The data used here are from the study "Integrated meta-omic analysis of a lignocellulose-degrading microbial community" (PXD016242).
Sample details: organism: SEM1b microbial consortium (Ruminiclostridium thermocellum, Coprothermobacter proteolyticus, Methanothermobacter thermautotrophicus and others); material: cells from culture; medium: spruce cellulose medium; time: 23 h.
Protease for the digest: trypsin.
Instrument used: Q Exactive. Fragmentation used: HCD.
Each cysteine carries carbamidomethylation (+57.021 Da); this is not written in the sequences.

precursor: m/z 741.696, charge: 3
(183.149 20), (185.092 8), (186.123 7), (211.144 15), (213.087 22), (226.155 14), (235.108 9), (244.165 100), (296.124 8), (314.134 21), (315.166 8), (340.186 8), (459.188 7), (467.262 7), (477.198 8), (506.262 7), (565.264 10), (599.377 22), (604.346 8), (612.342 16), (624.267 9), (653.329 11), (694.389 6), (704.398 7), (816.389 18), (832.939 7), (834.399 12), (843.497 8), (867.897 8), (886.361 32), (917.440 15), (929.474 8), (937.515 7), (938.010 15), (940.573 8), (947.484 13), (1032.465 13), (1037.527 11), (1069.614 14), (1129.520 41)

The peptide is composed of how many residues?
Residues: 18.

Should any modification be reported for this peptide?
None.

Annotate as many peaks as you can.
mz,ion
244.165,y(2)
506.262,y(4)
653.329,y(5)
816.389,y(6)
917.440,y(7)
1032.465,y(8)
1129.520,y(9)
565.264,y(9)++
834.399,b(7)
947.484,b(8)
226.155,y(2)-H2O
467.262,b(4)-H2O
929.474,b(8)-H2O
185.092,int(PD-CO)
213.087,int(PD)
296.124,int(PDT-H2O)
314.134,int(PDT)
477.198,int(PDTY)
624.267,int(PDTYF)

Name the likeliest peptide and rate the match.
ENKLEGYLFPDTYFFDPK
Conf.: 99%
Could also be: -

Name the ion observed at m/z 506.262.
The peak at m/z 506.262 belongs to y(4), i.e. the last 4 residues (FDPK), charge 1+.

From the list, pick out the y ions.
y2, y4, y5, y6, y7, y8 and y9.